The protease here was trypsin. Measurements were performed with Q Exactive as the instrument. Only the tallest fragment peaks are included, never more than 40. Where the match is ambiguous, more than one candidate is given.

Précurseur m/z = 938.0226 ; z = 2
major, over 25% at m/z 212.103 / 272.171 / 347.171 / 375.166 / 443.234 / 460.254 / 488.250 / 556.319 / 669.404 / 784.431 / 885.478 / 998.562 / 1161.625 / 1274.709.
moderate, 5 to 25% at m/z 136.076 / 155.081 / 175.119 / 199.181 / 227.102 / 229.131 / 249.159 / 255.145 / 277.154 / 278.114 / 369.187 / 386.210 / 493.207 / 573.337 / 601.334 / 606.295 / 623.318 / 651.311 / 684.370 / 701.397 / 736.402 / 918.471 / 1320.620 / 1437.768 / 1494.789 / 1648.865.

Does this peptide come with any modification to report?
None to report.

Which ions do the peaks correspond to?
y1 +R 175.119
y2 +P 272.171
y3 +N 386.210
y4 +G 443.234
y5 +L 556.319
y6 +I 669.404
y7 +D 784.431
y8 +T 885.478
y9 +L 998.562
y10 +Y 1161.625
y11 +L 1274.709
y12 +Y 1437.768
y13 +G 1494.789
y15 +PG 1648.865
b6 601.334
y2-17 255.145
y3-17 369.187
a2 199.181
a6 573.337
internal PG 155.081
internal NP 212.103
internal YL-28 249.159
internal YL 277.154
internal GGY 278.114
internal PGGY 375.166
internal PGGYL 488.250
internal PGGYLY 651.311
immonium Y 136.076

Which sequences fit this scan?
{"LLPGGYLYLTDILGNPR": "99%"}